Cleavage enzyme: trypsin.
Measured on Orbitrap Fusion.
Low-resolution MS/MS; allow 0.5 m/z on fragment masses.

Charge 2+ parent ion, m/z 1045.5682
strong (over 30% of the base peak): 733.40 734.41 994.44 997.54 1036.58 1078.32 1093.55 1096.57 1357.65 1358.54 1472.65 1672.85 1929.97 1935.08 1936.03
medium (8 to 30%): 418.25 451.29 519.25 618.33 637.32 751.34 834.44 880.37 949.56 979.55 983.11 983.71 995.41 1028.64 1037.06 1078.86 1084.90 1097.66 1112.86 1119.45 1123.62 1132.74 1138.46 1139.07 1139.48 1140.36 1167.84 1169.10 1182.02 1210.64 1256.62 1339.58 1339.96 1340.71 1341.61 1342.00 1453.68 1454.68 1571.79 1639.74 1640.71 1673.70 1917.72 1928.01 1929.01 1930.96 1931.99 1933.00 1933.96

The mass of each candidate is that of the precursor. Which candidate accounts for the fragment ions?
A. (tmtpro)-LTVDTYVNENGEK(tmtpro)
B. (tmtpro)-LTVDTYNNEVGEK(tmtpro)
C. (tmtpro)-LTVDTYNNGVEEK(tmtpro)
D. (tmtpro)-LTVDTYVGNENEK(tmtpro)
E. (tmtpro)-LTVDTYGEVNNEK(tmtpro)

A fits best. How many b and y ions does each candidate match? 22 for A, 17 for B, 15 for C, 16 for D and 15 for E.

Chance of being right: 0.99
Peak annotations: {"y(1)+": 451.29, "y(3)+": 637.32, "y(4)+": 751.34, "y(5)+": 880.37, "y(6)+": 994.44, "y(7)+": 1093.55, "y(8)+": 1256.62, "y(9)+": 1357.65, "y(10)+": 1472.65, "y(11)+": 1571.79, "y(12)+": 1672.85, "b(1)+": 418.25, "b(2)+": 519.25, "b(3)+": 618.33, "b(4)+": 733.40, "b(5)+": 834.44, "b(6)+": 997.54, "b(7)+": 1096.57, "b(8)+": 1210.64, "b(9)+": 1339.58, "b(10)+": 1453.68, "b(12)+": 1639.74, "b(6)-H2O+": 979.55, "prec-H2O++": 1036.58, "b(4)+ 13C": 734.41, "y(6)+ 13C": 995.41, "b(7)+ 13C": 1097.66, "y(9)+ 13C": 1358.54, "b(12)+ 13C": 1640.71, "y(12)+ 13C": 1673.70}